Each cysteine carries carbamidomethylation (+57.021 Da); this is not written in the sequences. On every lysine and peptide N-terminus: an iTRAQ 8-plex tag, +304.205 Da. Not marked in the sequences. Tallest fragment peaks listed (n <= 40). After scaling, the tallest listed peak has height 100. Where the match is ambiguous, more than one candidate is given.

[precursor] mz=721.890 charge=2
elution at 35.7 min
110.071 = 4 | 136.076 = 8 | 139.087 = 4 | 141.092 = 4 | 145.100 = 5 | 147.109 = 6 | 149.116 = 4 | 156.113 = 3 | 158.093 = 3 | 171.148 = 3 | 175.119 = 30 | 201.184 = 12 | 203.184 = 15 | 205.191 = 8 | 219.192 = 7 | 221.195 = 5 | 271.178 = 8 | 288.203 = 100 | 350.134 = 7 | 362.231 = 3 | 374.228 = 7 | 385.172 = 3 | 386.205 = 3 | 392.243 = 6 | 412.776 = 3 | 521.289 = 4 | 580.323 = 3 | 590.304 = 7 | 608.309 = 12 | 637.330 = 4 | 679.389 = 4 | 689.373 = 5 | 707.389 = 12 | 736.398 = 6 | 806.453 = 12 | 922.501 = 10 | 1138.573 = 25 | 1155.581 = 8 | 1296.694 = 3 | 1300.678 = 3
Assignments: 175.119 = y1 +R; 288.203 = y2 +I; 637.330 = y5 +YAD; 736.398 = y6 +V; 922.501 = y8 +SV; 392.243 = b1 +S; 521.289 = b2 +E; 707.389 = b4 +SV; 806.453 = b5 +V; 1155.581 = b8 +YAD; 158.093 = y1-17; 271.178 = y2-17; 386.205 = y3-17; 590.304 = b3-18; 689.373 = b4-18; 580.323 = a3; 679.389 = a4; 350.134 = int YAD; 136.076 = imm Y
Best candidate: SESVVYADIR (0.99)
Formula: C56[13C]7H103N16[15N]O21
Calculated monoisotopic mass: 1441.7720 Da
Explained intensity: 63%
Protein match: Myelin protein zero like 1 (MPZL1, A0A452DZQ0)
Position in protein: 258-267
Neutral mass: 1441.765 Da
Order not shown by the fragments: S3-V4, Y6-D8

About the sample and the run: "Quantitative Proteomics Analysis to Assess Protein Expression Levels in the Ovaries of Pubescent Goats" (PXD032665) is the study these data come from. Sample source (organism): Capra hircus. Experimental condition: strain: Anhui white goat; material: ovary; itraq mix: prepubertal and pubertal ovaries. The enzyme used for digestion was trypsin. The instrument was Q Exactive HF.